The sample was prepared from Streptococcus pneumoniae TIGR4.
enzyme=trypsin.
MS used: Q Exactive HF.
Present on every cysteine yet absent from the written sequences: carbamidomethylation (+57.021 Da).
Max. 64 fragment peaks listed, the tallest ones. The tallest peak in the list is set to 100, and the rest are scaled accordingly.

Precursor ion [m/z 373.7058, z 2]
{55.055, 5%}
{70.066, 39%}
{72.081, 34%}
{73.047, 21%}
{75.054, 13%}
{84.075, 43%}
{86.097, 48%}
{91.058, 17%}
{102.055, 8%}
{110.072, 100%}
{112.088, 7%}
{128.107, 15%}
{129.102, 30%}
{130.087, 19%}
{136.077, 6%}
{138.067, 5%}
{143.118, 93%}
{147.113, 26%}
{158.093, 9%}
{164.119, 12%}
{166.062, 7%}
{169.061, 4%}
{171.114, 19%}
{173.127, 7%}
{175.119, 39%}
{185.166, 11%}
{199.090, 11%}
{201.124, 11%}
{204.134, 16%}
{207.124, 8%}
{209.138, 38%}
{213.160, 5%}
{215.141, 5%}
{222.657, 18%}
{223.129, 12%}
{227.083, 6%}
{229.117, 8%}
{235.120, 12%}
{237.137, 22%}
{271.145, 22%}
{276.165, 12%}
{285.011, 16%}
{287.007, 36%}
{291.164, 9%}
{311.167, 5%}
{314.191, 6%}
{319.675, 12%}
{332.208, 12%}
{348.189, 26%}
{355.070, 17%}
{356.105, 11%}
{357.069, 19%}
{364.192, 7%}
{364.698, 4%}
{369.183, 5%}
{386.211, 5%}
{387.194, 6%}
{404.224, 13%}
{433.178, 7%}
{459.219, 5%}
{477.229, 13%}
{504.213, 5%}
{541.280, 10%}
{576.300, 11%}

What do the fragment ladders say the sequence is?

The uncharged mass of the precursor at m/z 373.7058 (2+) is 745.397 Da.

y series, read from the C-terminus, starting from water plus a proton (19.018):
y1 147.113: +128.095 = K
y2 204.134: +57.021 = G
y3 291.164: +87.030 = S
y4 348.189: +57.025 = G
y5 477.229: +129.040 = E
y6 576.300: +99.071 = V
From the end of the y ladder to the whole peptide (MH+): 170.10 = possibly A + V, or G + L/I (order not shown)

From these steps alone: [170.10 Da]VEGSGK.

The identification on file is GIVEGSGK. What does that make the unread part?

GI weighs 170.106, for the gap of 170.10.
Calculated mass 745.397 Da; observed 745.397 Da.

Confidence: secure, 99%
Peak labels: 72.081 Imm-V | 86.097 Imm-L/I | 102.055 Imm-E | 129.102 y1-18 | 130.087 y1-17 | 143.118 a2 | 147.113 y1 | 171.114 b2 | 204.134 y2 | 291.164 y3 | 348.189 y4 | 364.698 precursor-18^2+ | 459.219 y5-18 | 477.229 y5 | 576.300 y6